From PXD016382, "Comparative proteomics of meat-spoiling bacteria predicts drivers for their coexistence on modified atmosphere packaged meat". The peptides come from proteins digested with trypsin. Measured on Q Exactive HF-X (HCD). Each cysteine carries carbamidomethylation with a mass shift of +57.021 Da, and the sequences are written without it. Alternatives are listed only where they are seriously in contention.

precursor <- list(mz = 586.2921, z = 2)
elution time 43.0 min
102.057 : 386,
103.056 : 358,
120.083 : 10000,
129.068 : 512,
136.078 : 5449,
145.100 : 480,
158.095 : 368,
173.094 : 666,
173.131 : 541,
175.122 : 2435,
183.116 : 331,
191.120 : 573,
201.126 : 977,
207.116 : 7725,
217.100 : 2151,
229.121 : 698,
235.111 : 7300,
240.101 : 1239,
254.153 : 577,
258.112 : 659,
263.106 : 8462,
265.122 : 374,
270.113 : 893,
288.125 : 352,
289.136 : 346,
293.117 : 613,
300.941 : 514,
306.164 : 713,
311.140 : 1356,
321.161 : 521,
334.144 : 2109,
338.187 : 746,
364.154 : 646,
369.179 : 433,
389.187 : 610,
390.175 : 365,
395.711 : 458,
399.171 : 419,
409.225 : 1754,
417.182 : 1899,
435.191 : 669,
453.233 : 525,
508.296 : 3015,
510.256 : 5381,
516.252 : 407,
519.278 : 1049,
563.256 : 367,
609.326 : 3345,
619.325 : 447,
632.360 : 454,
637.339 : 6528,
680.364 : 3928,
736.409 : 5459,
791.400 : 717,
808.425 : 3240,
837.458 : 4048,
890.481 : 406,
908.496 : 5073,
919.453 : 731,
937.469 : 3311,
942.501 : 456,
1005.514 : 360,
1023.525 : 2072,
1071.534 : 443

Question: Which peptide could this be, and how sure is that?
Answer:
* AYEQAVGFMR (confidence 0.99)

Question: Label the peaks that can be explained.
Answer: y1 +R at 175.122, y2 +M at 306.164, y3 +F at 453.233, y4 +G at 510.256, y5 +V at 609.326, y6 +A at 680.364, y7 +Q at 808.425, y8 +E at 937.469, b2 +AY at 235.111, b3 +E at 364.154, b5 +QA at 563.256, y1-NH3 at 158.095, y2-NH3 at 289.136, y7-NH3 at 791.400, y8-H2O at 919.453, b2-H2O at 217.100, a2 at 207.116, int. EQ-H2O at 240.101, int. EQ at 258.112, int. YE-CO at 265.122, int. YE at 293.117, immonium E at 102.057, immonium F at 120.083, immonium Y at 136.078
Apparently also in the isolation window: FDATVEVAYR, charge 2, m/z 585.80; its peaks: b2 at 263.106, b3 at 334.144, y2 at 338.187, y3 at 409.225, b4 at 435.191, y4 at 508.296, y5 at 637.339, y6 at 736.409, y7 at 837.458, y8 at 908.496, y9 at 1023.525